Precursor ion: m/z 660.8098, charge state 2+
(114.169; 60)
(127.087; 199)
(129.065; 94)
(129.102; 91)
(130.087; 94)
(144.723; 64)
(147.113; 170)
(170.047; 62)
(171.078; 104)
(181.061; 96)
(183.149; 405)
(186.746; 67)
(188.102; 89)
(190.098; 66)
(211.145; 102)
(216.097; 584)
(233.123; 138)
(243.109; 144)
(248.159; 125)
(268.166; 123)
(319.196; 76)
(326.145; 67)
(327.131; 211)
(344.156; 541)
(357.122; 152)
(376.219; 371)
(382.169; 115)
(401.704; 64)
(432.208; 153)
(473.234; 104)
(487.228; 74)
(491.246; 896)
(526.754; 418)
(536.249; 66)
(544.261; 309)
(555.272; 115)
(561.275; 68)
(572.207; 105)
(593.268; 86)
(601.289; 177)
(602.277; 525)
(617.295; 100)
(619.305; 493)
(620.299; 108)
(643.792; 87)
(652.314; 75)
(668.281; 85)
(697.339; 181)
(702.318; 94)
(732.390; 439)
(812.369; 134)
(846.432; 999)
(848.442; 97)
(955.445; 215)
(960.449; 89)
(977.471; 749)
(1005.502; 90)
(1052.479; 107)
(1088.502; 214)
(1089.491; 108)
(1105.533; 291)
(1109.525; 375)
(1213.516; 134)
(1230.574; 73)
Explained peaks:
y_8: 846.432
y_5: 491.246
y_9: 977.471
b_2: 216.097
b_3: 344.156
y_6-NH3: 602.277
y_6: 619.305
y_7: 732.390
y_4: 376.219
y_10-H2O(2+): 544.261
y_10: 1105.533
y_10-NH3: 1088.502
b_3-NH3: 327.131
y_6-H2O: 601.289
y_1: 147.113
int NQ: 243.109
b_7-H2O: 812.369
y_2: 248.159
y_5-H2O: 473.234
int GA: 129.065
y_1-NH3: 130.087
b_6: 702.318
y_1-H2O: 129.102
a_2: 188.102
y_9-NH3: 960.449
y_3: 319.196
b_3-H2O: 326.145
Best match: TNQMNLQN(deam)GATK
Confidence: 90%
Formula: C52H89N17O21S | Precursor mass error: -6.7 ppm | Bonds covered: 10 of 11 | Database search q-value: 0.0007

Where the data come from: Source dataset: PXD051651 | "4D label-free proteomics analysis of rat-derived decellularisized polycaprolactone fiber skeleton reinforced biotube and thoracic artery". Source species: Rattus norvegicus. Recorded for this sample: material: decellularized polycaprolactone fiber reinforced biotube. Protease used: trypsin. Setup: Orbitrap Fusion, HCD.